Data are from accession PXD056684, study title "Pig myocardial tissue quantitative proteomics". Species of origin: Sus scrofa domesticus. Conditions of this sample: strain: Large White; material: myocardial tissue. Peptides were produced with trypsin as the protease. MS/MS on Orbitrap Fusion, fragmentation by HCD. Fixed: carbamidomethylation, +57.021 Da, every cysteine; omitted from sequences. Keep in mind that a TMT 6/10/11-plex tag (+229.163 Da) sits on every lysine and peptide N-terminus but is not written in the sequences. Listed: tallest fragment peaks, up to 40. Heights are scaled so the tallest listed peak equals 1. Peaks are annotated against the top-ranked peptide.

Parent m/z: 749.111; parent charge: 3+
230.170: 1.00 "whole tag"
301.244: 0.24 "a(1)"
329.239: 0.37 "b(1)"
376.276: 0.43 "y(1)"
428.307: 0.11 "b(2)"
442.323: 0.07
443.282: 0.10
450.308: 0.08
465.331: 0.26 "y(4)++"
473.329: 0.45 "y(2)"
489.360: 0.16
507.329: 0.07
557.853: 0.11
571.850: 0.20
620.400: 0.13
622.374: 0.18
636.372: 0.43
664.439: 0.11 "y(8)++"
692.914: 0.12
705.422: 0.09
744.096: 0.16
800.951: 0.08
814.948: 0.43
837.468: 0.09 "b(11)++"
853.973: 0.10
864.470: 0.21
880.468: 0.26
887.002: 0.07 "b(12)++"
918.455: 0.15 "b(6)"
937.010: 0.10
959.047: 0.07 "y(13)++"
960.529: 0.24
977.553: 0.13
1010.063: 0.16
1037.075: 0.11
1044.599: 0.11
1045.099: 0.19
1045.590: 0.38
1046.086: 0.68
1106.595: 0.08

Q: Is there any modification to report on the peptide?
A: None to report.

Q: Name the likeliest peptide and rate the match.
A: VVQCSDLGLDKVPK
ID confidence: 0.99
Runners-up: none
Likely also present: VNVKNEEIDEMIK (3+), giving b(2) 443.282, y(2) 489.360, y(3) 620.400, y(5) 864.470, y(6) 977.553, y(7) 1106.595